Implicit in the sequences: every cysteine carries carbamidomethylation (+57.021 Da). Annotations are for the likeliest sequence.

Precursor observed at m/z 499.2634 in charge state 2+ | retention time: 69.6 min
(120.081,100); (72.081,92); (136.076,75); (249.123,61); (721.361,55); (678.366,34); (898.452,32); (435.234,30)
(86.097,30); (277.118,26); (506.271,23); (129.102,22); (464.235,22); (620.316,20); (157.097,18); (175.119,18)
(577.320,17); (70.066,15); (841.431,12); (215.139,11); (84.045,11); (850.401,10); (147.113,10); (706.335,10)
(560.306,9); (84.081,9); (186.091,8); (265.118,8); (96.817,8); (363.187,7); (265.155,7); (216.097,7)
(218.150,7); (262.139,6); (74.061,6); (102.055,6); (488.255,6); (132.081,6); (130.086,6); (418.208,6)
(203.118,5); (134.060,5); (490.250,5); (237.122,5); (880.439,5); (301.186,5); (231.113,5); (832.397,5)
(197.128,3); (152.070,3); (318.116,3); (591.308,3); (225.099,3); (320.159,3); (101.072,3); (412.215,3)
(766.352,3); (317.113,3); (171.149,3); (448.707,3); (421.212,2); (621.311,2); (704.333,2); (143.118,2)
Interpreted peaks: 147.11 y1 +K; 262.14 y2 +D; 363.19 y3 +T; 464.24 y4 +T; 577.32 y5 +I; 678.37 y6 +T; 841.43 y7 +Y; 898.45 y8 +G; 157.10 b2 +VG; 320.16 b3 +Y; 421.21 b4 +T; 130.09 y1-NH3; 412.22 y7-H2O++; 880.44 y8-H2O; 129.10 a2; 197.13 int TI-H2O; 215.14 int TI; 237.12 int YT-CO; 265.12 int YT; 72.08 immonium V; 74.06 immonium T; 84.08 immonium K-NH3; 86.10 immonium L/I; 136.08 immonium Y
Possible identities: {"VGYTITTDK": "99%"}
Mods: none | Elemental formula: C44H72N10O16 | Monoisotopic mass: 996.5128 Da | Error: -0.5 ppm | Bonds covered: 8 of 8 | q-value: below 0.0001 | Neutral mass: 996.512 Da | Order not shown by the fragments: none

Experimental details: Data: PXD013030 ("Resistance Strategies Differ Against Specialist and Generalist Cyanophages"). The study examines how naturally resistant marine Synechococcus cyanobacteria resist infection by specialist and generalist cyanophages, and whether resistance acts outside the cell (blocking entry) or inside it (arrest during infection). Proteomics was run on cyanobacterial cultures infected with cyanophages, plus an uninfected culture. The sample: organism: Synechococcus; treatment: cyanophage infection. Digestion enzyme: trypsin. Instrument used: Q Exactive. Fragmentation used: HCD.